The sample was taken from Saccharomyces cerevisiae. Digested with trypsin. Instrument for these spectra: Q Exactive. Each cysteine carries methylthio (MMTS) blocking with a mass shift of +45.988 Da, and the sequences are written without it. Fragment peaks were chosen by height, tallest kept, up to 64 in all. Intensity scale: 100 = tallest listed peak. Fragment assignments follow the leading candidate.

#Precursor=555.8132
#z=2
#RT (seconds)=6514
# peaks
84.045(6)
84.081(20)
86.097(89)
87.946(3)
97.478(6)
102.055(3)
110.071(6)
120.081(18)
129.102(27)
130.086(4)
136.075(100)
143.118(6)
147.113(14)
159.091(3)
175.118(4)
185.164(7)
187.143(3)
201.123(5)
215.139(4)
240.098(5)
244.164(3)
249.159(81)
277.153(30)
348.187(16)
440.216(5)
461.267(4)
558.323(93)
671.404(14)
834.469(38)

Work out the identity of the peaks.
147.113 -> y1 +K; 348.187 -> y4 +GGS; 461.267 -> y5 +L; 558.323 -> y6 +P; 671.404 -> y7 +I; 834.469 -> y8 +Y; 277.153 -> b2 +YI; 440.216 -> b3 +Y; 129.102 -> y1-H2O; 130.086 -> y1-NH3; 249.159 -> a2; 84.081 -> imm(K-NH3); 86.097 -> imm(L/I); 136.075 -> imm(Y)

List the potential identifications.
* YIYIPLGGSK, 99%

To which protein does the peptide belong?
Membrane-bound O-acyltransferase GUP1 (GUP1, P53154), residues 421 to 430.